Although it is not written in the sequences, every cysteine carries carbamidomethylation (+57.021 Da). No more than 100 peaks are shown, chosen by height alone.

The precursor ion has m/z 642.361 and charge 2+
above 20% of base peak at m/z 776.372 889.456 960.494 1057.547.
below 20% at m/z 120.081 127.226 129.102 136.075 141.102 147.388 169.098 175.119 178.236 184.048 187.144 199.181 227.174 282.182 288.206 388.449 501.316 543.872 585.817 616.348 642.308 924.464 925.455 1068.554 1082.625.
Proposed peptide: LLPALCDNVIR, 99%
Mods: only the fixed ones
Chemical formula: C56H98N16O16S
Cleavages seen: 9 of 10
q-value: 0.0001
Assignments: 175.119 is y1; 288.206 is y2; 501.316 is y4; 616.348 is y5; 776.372 is y6; 889.456 is y7; 960.494 is y8; 1057.547 is y9; 585.817 is y10^2; 227.174 is b2; 199.181 is a2; 141.102 is internal PA-CO; 169.098 is internal PA; 282.182 is internal LPA

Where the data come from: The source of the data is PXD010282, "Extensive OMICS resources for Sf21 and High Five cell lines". The study's record names Spodoptera frugiperda and Trichoplusia ni. Digestion of the proteins employed trypsin. Fragment m/z values are singly charged equivalents where a charge could be assigned, and as recorded otherwise.